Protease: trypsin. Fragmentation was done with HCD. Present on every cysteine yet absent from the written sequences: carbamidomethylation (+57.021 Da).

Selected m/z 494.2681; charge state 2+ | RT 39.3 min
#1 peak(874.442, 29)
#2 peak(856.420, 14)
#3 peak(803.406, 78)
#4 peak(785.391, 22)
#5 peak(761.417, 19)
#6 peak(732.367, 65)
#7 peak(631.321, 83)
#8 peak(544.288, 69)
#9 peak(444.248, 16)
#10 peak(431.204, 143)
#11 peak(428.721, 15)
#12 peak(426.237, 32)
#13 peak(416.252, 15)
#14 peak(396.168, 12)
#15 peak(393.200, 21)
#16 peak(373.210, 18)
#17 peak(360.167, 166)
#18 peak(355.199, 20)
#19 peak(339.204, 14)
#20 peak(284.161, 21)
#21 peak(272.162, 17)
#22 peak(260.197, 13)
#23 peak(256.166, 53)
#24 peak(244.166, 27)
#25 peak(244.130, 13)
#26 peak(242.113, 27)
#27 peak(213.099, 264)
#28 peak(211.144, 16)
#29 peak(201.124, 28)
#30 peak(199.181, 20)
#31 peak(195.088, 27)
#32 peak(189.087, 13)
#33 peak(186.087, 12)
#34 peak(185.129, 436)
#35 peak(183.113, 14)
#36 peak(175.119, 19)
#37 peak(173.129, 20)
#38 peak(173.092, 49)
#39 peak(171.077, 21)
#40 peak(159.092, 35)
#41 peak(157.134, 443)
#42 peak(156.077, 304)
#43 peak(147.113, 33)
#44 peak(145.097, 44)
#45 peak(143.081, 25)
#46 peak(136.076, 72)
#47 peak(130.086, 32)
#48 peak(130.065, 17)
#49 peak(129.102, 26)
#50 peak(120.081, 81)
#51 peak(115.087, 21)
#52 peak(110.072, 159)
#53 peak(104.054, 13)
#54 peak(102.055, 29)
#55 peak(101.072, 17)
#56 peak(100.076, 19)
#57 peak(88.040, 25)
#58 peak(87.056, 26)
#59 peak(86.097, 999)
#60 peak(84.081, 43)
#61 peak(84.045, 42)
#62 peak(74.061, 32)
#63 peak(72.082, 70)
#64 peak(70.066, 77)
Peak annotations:
| m/z | ion |
|---|---|
| 156.077 | y1 +H |
| 213.099 | y2 +G |
| 360.167 | y3 +F |
| 431.204 | y4 +A |
| 544.288 | y5 +L |
| 631.321 | y6 +S |
| 732.367 | y7 +T |
| 803.406 | y8 +A |
| 874.442 | y9 +A |
| 185.129 | b2 +LA |
| 256.166 | b3 +A |
| 444.248 | b5 +TS |
| 195.088 | y2-H2O |
| 785.391 | y8-H2O |
| 393.200 | y8-H2O++ |
| 428.721 | y9-H2O++ |
| 339.204 | b4-H2O |
| 426.237 | b5-H2O |
| 157.134 | a2 |
| 416.252 | a5 |
| 115.087 | internal AA-CO |
| 143.081 | internal AA |
| 145.097 | internal AT-CO |
| 171.077 | internal TS-H2O |
| 173.092 | internal AT |
| 173.129 | internal SL-CO |
| 183.113 | internal SL-H2O |
| 189.087 | internal TS |
| 201.124 | internal SL |
| 244.130 | internal AAT |
| 272.162 | internal SLA |
| 373.210 | internal ATSL |
| 74.061 | imm T |
| 86.097 | imm L/I |
| 110.072 | imm H |
| 120.081 | imm F |
Proposed peptide: LAATSLAFGH, probability 99%
Modified residues: none | Molecular formula: C45H70N12O13 | Calculated monoisotopic mass: 986.5185 Da | Precursor mass error: +3.2 ppm | Bond coverage: 9 of 9 | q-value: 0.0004 | Cleavage: one end was not made by the enzyme | Order not shown by the fragments: none